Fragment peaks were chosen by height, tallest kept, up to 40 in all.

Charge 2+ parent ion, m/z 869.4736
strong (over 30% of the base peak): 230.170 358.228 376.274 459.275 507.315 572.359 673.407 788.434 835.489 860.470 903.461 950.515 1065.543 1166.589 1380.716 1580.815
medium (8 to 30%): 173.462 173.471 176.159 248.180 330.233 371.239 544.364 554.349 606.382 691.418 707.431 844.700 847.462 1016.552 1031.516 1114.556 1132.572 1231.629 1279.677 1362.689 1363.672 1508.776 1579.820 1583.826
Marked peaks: [(376.27, "y1"), (507.32, "y2"), (606.38, "y3"), (707.43, "y4"), (835.49, "y6"), (950.52, "y7"), (1065.54, "y8"), (1166.59, "y9"), (1279.68, "y10"), (1380.72, "y11"), (358.23, "b1"), (459.28, "b2"), (572.36, "b3"), (673.41, "b4"), (788.43, "b5"), (903.46, "b6"), (1031.52, "b8"), (1132.57, "b9"), (1231.63, "b10"), (554.35, "b3-H2O"), (1114.56, "b9-H2O"), (330.23, "a1"), (544.36, "a3"), (860.47, "precursor-H2O 2+"), (230.17, "intact tag")]
Best candidate: (+229.16)-QTITN(+0.98)DGATVMK(+229.16) - secure
Modifications: a TMT 6/10/11-plex tag on the N-terminus, deamidation on N5 and a TMT 6/10/11-plex tag on K12
Mass error: -3.3 ppm
Species: Chaetomium thermophilum
Neutral mass: 1736.933 Da
Residues the ladder does not order: G7-A8

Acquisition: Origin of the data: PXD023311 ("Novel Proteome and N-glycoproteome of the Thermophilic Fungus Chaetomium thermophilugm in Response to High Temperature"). In terms of species, the sample is from Thermochaetoides thermophila. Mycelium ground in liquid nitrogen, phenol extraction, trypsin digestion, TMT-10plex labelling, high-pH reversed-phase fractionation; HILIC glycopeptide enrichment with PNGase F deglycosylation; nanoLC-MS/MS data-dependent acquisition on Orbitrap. Digestion of the proteins employed trypsin. Tandem mass spectra were obtained on Q Exactive Plus by means of HCD fragmentation.